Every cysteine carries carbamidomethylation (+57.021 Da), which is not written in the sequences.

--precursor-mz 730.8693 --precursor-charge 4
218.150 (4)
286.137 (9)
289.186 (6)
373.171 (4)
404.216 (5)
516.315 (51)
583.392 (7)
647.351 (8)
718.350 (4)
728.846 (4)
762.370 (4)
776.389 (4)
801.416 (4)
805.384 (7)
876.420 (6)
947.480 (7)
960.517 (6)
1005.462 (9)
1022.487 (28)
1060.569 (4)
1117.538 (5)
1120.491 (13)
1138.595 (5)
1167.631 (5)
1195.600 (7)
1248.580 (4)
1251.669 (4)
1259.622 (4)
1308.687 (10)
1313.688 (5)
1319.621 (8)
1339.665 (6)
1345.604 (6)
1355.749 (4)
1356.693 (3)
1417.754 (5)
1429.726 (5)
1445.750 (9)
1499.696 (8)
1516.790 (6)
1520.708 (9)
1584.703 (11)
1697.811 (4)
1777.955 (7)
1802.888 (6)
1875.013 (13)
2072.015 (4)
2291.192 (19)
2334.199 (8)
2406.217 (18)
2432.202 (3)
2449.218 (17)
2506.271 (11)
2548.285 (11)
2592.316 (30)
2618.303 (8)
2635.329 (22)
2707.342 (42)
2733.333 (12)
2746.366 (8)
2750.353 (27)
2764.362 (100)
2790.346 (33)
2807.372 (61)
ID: no reliable match

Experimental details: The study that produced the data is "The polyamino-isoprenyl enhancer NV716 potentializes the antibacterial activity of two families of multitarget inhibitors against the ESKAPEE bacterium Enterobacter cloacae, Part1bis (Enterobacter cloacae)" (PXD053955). In terms of species, the sample is from Enterobacter cloacae. Experimental condition: strain: ATCC 23355; material: cell lysate; extract: streptavidin enrichment of click-labelled proteins. The digest was prepared with trypsin. MS instrument: Q Exactive Plus. Note that fragments of known charge are reported as if singly charged.